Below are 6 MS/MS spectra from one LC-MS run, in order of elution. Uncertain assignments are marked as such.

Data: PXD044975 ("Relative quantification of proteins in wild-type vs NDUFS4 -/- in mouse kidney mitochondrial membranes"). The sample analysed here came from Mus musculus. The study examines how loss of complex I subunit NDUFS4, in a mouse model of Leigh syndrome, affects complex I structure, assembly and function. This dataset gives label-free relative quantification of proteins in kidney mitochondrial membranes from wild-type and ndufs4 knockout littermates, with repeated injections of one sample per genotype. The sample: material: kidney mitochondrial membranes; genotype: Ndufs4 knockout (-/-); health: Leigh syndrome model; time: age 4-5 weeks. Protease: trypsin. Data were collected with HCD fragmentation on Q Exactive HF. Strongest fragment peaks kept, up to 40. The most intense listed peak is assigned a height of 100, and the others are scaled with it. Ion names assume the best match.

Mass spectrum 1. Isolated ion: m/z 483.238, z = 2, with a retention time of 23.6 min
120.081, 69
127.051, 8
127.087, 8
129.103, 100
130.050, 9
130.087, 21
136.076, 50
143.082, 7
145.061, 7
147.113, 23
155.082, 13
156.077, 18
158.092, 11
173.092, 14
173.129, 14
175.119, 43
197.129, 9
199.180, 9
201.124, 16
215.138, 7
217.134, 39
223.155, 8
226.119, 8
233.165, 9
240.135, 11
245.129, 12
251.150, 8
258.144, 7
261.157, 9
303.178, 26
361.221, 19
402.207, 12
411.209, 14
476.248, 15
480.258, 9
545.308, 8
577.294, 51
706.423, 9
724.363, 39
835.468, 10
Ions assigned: 175.12 y1 +R; 361.22 y3 +SV; 476.25 y4 +D; 577.29 y5 +T; 724.36 y6 +F; 411.21 y7++ +P; 145.06 b2 +SG; 158.09 y1-NH3; 402.21 y7-H2O++; 127.05 b2-H2O; 120.08 immonium F
Interpretation: SGPFTDSVR
Assignment confidence: confident
Modifications: none

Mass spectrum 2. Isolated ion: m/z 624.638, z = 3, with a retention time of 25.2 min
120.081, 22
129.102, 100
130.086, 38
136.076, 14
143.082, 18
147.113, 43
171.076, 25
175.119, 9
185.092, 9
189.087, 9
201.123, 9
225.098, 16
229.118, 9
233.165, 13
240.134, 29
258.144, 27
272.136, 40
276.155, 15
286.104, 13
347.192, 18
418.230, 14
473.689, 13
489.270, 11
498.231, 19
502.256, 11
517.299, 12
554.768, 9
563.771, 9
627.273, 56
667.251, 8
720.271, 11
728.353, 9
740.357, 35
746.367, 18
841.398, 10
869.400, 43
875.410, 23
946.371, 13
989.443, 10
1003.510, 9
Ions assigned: 147.11 y1 +K; 276.16 y2 +E; 347.19 y3 +A; 418.23 y4 +A; 489.27 y5 +A; 143.08 b2 +AA; 129.10 y1-H2O; 130.09 y1-NH3; 258.14 y2-H2O; 185.09 b4-NH3++; 240.13 int PAA
Interpretation: AADKEEPASGSAATPAAAEK
Assignment confidence: probable
Modifications: none

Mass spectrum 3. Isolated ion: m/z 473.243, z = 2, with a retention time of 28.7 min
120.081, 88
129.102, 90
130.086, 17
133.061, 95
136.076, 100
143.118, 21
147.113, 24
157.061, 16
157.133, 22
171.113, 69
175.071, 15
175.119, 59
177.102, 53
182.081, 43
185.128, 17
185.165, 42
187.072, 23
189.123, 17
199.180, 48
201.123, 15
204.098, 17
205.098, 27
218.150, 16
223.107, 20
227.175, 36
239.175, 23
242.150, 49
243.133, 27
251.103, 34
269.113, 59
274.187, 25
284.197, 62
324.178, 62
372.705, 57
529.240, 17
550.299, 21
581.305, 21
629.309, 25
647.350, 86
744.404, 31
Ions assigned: 133.06 y1 +N; 204.10 y2 +A; 629.31 b6; 187.07 y2-NH3; 136.08 immonium Y
Interpretation: GTHYGLLAN
Assignment confidence: possible

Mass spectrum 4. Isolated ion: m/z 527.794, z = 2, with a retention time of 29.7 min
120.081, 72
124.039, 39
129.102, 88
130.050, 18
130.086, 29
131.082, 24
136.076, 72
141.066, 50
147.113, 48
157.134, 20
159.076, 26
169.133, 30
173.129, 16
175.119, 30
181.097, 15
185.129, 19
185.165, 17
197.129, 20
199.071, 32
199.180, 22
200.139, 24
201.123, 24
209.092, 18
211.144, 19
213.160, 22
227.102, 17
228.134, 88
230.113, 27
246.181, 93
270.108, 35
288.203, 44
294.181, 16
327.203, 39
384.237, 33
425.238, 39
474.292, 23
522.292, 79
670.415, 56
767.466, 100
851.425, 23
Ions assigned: 147.11 y1 +K; 246.18 y2 +V; 474.29 y4 +LD; 670.42 y6 +PV; 767.47 y7 +P; 384.24 y7++; 159.08 b2 +AS; 129.10 y1-H2O; 130.09 y1-NH3; 141.07 b2-H2O; 270.11 b3-H2O; 131.08 a2; 294.18 int PPV; 425.24 int PVLD; 522.29 int PPVLD
Interpretation: ASEPPVLDVK
Assignment confidence: confident
Modifications: none

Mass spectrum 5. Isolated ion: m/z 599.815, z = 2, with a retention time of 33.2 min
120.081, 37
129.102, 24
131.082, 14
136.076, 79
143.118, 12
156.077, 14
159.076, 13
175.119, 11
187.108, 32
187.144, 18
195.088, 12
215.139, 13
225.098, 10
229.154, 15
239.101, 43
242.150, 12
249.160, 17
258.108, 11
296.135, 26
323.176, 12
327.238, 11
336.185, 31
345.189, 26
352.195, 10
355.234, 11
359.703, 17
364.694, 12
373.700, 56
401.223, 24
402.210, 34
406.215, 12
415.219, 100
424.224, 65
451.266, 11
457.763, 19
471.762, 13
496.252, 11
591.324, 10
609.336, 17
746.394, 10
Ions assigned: 239.10 y2 +YG; 352.20 y6++; 159.08 b2 +TG; 296.14 b3 +H; 496.25 b5 +SL; 609.34 b6 +L; 746.39 b7 +H; 373.70 b7++; 424.22 b8++ +T; 591.32 b6-H2O; 364.69 b7-H2O++; 415.22 b8-H2O++; 471.76 b9-H2O++; 131.08 a2; 187.14 int TL-CO; 195.09 int GH; 215.14 int TL; 225.10 int HS; 451.27 int HSLL; 136.08 immonium Y
Interpretation: TGHSLLHTLYG
Assignment confidence: confident
Modifications: none

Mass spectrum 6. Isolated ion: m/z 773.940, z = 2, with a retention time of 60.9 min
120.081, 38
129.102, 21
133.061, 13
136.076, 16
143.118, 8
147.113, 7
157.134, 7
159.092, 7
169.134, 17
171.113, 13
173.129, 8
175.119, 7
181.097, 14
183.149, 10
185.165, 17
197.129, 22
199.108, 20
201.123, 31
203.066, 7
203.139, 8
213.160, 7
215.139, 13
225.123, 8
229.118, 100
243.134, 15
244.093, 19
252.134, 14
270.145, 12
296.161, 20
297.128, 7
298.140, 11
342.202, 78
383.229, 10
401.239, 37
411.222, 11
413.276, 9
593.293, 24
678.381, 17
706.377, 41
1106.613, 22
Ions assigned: 203.14 y2 +AI; 401.24 y4 +PT; 1106.61 y11; 229.12 b2 +VE; 342.20 b3 +L; 383.23 y4-H2O; 201.12 a2; 252.13 int TPA-H2O; 270.15 int TPA; 296.16 int PPT; 298.14 int PAE; 411.22 int PAEI; 593.29 int PPTPAE
Interpretation: VELVPPTPAEIPTAI
Assignment confidence: probable
Modifications: none